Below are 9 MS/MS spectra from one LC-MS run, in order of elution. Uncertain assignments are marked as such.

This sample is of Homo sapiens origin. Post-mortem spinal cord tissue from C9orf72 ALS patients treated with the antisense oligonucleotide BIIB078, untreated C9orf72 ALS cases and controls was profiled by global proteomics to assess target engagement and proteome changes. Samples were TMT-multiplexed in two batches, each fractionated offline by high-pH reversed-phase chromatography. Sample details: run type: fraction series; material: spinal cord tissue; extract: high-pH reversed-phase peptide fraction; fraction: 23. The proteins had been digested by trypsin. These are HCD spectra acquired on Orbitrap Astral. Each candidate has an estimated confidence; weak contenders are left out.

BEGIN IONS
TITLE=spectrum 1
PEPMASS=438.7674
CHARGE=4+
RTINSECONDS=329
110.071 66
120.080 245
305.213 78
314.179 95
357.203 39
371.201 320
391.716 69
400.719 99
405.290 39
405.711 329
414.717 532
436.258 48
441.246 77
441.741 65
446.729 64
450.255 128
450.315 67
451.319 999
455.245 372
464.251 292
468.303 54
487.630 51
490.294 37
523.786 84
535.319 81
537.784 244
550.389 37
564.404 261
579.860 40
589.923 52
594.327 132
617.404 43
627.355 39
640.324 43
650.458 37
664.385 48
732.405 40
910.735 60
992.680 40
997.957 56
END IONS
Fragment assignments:
451.32 → y1 +K[TMTpro]
564.40 → y2 +I
490.29 → b2 +[TMTpro]-QG
627.36 → b3 +H
314.18 → b3++
371.20 → b4++ +N
414.72 → b5++ +S
464.25 → b6++ +V
537.78 → b7++ +F
594.33 → b8++ +L
405.71 → b5-H2O++
455.25 → b6-H2O++
110.07 → imm. H
120.08 → imm. F
305.21 → whole tag
Best candidate: [TMTpro]-QGHNSVFLIK[TMTpro] with an M+1 precursor, 0.99
Monoisotopic mass: 1750.0387 Da
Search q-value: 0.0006

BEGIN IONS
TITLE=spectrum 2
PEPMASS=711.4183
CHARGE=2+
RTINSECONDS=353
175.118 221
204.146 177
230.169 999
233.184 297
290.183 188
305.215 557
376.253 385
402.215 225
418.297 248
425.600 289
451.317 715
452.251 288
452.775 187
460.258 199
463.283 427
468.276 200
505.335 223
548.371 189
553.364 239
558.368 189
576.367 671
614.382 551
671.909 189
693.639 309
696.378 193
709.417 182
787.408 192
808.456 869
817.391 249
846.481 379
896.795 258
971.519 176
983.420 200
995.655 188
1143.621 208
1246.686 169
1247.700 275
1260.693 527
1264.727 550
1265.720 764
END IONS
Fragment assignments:
451.32 → y1 +K[TMTpro]
614.38 → y2 +Y
376.25 → b1 +[TMTpro]-A
463.28 → b2 +S
576.37 → b3 +L
808.46 → b5 +MT
971.52 → b6 +Y
548.37 → a3
305.22 → whole tag
Best candidate: [TMTpro]-ASLMTYK[TMTpro], 0.95
Monoisotopic mass: 1420.8245 Da
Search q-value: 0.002

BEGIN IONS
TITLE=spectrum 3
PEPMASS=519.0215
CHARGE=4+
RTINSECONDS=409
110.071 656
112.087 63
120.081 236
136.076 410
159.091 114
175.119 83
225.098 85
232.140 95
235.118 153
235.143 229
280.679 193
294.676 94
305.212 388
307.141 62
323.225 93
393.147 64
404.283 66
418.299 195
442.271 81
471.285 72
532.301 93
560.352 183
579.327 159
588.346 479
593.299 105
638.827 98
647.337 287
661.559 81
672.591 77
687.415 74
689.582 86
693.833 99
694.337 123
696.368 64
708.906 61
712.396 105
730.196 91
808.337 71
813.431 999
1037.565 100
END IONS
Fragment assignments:
175.12 → y1 +R
232.14 → y2 +G
579.33 → y5 +YLA
813.43 → y7 +PH
693.83 → y12++
588.35 → b2 +[TMTpro]-PW
687.42 → b3 +V
560.35 → a2
225.10 → int. SH
235.12 → int. HP
110.07 → imm. H
112.09 → imm. R-NH3
120.08 → imm. F
136.08 → imm. Y
159.09 → imm. W
305.21 → whole tag
694.34 → y12++ 13C
Best candidate: [TMTpro]-PWVSDFSHPHYLAGR, 0.75; else none of these, 0.25

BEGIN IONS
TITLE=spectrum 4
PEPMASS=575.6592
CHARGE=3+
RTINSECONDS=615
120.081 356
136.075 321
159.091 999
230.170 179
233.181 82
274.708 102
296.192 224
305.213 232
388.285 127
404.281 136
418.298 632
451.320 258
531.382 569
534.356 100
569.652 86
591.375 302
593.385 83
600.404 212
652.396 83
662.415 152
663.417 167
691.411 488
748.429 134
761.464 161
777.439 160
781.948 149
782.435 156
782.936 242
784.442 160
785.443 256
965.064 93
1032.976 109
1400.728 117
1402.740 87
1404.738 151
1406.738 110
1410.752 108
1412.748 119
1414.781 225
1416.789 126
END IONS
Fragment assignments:
451.32 → y1 +K[TMTpro]
534.36 → y2 +T[Dehydrated]
591.38 → y3 +G
296.19 → y3++
662.42 → y4 +A
777.44 → y5 +D
418.30 → b1 +[TMTpro]-L
531.38 → b2 +L
691.41 → b3 +C[Carbamidomethyl]
663.42 → a3
569.65 → prec-H2O+++
159.09 → imm. W
305.21 → whole tag
Best candidate: [TMTpro]-LLC[Carbamidomethyl]WADAGT[Dehydrated]K[TMTpro], 0.90
Monoisotopic mass: 1723.9577 Da
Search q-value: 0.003

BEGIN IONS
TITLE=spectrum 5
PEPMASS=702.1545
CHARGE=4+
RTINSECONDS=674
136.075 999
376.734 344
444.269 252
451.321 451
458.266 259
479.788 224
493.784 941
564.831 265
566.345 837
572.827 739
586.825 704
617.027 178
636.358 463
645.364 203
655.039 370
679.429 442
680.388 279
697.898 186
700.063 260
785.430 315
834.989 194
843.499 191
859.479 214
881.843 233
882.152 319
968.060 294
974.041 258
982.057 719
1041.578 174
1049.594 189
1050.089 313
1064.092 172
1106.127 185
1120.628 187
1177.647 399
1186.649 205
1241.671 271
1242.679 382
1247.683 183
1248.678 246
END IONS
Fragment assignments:
451.32 → y1 +K[TMTpro]
566.35 → y2 +D
679.43 → y3 +L
586.83 → y16++++
843.50 → b11++
617.03 → b12+++ +Y
982.06 → b13++ +N
655.04 → b13+++
1177.65 → b16++ +YLD
785.43 → b16+++
680.39 → b8-NH3++
834.99 → b11-NH3++
136.08 → imm. Y
Best candidate: [TMTpro]-RFEQLELRPVLYNYLDK[TMTpro] with an M+1 precursor, 0.80; else none of these, 0.20

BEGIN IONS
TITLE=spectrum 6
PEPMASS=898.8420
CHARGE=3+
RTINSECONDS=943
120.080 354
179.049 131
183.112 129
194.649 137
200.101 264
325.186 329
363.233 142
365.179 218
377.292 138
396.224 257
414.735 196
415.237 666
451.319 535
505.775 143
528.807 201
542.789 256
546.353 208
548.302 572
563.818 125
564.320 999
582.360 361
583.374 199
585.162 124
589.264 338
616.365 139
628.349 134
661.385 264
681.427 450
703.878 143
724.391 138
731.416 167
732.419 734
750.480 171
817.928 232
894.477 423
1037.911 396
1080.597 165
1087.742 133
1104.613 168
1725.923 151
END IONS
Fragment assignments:
451.32 → y1 +K[TMTpro]
582.36 → y2 +M
681.43 → y3 +V
1080.60 → y7
548.30 → b3 +[TMTpro]-AGD
661.39 → b4 +L
732.42 → b5 +A
325.19 → int. PIN
396.22 → int. APIN
120.08 → imm. F
Best candidate: [TMTpro]-AGDLAPINAFIGGLAAQEVMK[TMTpro], 0.90
Monoisotopic mass: 2693.5072 Da
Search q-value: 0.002

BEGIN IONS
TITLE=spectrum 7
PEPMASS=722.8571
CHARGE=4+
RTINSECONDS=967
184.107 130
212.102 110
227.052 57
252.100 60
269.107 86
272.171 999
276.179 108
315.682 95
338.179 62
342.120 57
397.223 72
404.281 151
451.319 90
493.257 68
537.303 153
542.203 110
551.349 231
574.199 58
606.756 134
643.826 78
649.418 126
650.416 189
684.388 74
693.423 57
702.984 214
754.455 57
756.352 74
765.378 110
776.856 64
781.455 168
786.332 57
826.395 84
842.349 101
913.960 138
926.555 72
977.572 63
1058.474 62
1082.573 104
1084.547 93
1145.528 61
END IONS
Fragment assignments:
272.17 → y2 +PR
404.28 → b1 +[TMTpro]-V
551.35 → b2 +F
650.42 → b3 +V
781.46 → b4 +M
Best candidate: [TMTpro]-VFVMPNMDDVYITIMHSAMDPR with an M+2 precursor, 0.60; else none of these, 0.40

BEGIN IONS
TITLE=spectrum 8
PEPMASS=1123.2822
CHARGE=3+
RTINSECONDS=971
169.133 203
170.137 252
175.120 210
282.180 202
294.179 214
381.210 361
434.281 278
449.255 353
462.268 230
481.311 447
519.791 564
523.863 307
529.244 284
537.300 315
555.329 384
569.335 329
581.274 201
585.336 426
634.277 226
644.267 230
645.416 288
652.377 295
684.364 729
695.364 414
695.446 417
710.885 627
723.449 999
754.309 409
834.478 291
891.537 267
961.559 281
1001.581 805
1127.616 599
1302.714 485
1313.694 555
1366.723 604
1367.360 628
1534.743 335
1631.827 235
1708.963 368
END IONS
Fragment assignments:
175.12 → y1 +R
1127.62 → y11
1313.69 → y12 +W
723.45 → b4
891.54 → b6 +PA
519.79 → b7++ +M[Oxidation]
569.34 → b8++ +V
1366.72 → b10 +ND
1302.71 → b10-CH4SO
282.18 → int. PAL
529.24 → int. PAM[Oxidation]VN
Best candidate: [TMTpro]-HPALPAM[Oxidation]VNDPPVPALLWAQEVGQVLAGR with an M+1 precursor, 0.90
Monoisotopic mass: 3365.8243 Da
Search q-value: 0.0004

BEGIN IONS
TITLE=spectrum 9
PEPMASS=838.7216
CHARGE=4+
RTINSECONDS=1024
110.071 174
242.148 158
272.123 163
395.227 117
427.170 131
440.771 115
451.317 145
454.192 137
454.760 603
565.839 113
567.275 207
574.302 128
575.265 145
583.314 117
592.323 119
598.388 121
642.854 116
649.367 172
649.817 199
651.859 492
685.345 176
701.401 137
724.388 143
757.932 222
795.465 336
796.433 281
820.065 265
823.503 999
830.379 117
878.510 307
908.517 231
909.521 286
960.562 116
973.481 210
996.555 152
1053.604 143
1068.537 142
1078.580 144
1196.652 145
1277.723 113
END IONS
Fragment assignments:
451.32 → y1 +K[TMTpro]
598.39 → y2 +F
823.50 → y4 +PQ
960.56 → y5 +H
565.84 → y7++ +AV
651.86 → y9++ +GD
701.40 → y10++ +V
757.93 → y11++ +L
878.51 → y13++ +LQ
908.52 → b6
642.85 → y9-H2O++
1078.58 → b8-H2O
272.12 → int. VGD
110.07 → imm. H
909.52 → b6 13C
Best candidate: [TMTpro]-QSGAFLSTSEGLILQLVGDAVHPQFK[TMTpro] with an M+1 precursor, 0.90
Monoisotopic mass: 3349.8531 Da
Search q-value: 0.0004